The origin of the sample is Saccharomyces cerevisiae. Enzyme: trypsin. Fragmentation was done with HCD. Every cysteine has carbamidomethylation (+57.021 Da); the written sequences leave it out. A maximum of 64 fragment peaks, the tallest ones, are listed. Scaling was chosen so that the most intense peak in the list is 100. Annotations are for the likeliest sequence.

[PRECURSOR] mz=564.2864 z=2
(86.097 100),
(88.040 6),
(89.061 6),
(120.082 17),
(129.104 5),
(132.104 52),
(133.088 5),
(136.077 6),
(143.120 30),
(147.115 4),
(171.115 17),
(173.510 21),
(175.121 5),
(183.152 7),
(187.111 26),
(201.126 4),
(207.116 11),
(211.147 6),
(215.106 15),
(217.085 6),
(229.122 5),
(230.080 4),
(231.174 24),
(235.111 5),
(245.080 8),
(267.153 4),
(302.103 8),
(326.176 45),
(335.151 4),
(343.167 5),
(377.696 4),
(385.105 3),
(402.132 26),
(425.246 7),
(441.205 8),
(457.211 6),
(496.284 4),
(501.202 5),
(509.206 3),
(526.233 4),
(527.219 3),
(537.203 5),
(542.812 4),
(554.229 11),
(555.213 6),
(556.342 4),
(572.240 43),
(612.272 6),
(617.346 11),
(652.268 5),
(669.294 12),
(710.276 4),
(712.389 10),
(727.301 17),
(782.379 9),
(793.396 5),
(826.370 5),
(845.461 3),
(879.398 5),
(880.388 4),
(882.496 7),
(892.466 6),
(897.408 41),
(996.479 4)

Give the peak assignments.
{"y_1": 132.104, "y_2": 231.174, "y_5": 556.342, "b_2": 171.115, "b_4": 343.167, "b_5": 457.211, "b_6": 572.240, "b_7": 669.294, "b_8": 782.379, "b_9": 897.408, "b_10": 996.479, "b_6-H2O": 554.229, "b_6-NH3": 555.213, "b_7-NH3": 652.268, "b_9-H2O": 879.398, "b_9-NH3": 880.388, "a_2": 143.120, "internal PI-CO": 183.152, "internal DV-CO": 187.111, "internal ID-CO": 201.126, "internal PI": 211.147, "internal DV": 215.106, "internal ID": 229.122, "internal DN": 230.080, "internal DPI": 326.176, "internal GDND": 402.132, "internal PIDV": 425.246, "internal DPID": 441.205, "L/I immonium": 86.097, "D immonium": 88.040}

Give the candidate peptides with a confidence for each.
1. AVGDNDPIDVL (almost certain, 99%)